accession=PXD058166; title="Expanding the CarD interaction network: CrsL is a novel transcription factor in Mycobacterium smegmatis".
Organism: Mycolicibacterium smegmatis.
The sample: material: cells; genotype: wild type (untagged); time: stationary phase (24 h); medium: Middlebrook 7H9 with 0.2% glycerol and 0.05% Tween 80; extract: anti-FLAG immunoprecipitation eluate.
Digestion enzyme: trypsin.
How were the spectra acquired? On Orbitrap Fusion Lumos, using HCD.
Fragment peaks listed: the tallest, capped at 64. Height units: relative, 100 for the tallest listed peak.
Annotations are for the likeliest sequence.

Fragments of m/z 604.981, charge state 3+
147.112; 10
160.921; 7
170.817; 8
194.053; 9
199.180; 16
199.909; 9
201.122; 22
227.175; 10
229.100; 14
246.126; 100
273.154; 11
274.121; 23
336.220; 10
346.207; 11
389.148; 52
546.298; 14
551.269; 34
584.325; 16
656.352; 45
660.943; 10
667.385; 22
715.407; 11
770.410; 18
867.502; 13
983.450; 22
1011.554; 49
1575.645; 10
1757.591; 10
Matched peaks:
147.112 y1
346.207 y3
667.385 y6
867.502 y8
1011.554 y10
584.325 y12++
656.352 y14++
770.410 y16++
274.121 b2
389.148 b3
246.126 a2
201.122 int. SI
Interpretation: C[+57.0215]LDIGSGVGSSIHALAQK
Chance of being right: 99%
Modifications: carbamidomethylation on C1
Molecular formula: C76H129N23O26S
Explained intensity: 65%
Neutral mass: 1811.921 Da
Order not fixed by the main ion series: C1-L2, G5-S6, G7-V8, G9-S10, S11-I12, H13-L15, A16-Q17